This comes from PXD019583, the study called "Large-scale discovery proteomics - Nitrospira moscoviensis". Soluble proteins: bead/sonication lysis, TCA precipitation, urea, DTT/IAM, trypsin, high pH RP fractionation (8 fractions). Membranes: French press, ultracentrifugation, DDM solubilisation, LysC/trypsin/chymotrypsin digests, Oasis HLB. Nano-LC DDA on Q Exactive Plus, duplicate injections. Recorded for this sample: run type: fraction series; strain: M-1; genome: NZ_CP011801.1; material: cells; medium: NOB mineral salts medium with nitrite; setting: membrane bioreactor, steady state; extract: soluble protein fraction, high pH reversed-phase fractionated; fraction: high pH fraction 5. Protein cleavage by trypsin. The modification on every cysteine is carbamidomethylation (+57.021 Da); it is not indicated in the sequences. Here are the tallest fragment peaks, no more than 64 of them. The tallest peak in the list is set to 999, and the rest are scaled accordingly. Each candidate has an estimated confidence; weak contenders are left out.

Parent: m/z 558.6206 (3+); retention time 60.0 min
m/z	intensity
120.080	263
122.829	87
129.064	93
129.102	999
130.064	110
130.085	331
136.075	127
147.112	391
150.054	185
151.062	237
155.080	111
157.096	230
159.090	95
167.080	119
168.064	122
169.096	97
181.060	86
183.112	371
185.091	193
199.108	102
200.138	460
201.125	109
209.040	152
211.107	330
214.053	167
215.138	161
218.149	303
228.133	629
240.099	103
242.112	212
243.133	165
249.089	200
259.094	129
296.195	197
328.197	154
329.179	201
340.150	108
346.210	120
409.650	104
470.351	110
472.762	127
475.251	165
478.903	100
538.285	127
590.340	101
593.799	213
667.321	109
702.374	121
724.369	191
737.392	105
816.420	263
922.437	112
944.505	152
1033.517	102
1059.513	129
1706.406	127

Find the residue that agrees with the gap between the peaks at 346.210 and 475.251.
The gap is 129.041, which matches glutamate (E), residue mass 129.043.

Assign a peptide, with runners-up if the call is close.
1) LNLEEMKNNLEQAK, very strong

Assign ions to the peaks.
[(129.102, "y1-18"), (228.133, "b2"), (200.138, "a2"), (147.112, "y1"), (130.085, "y1-17"), (211.107, "b2-17"), (218.149, "y2"), (816.420, "y7"), (593.799, "y10-18^2"), (329.179, "y3-17"), (475.251, "y4"), (328.197, "y3-18"), (944.505, "y8"), (538.285, "y9^2"), (472.762, "y8^2"), (702.374, "y6"), (346.210, "y3"), (201.125, "y2-17"), (667.321, "y11^2")]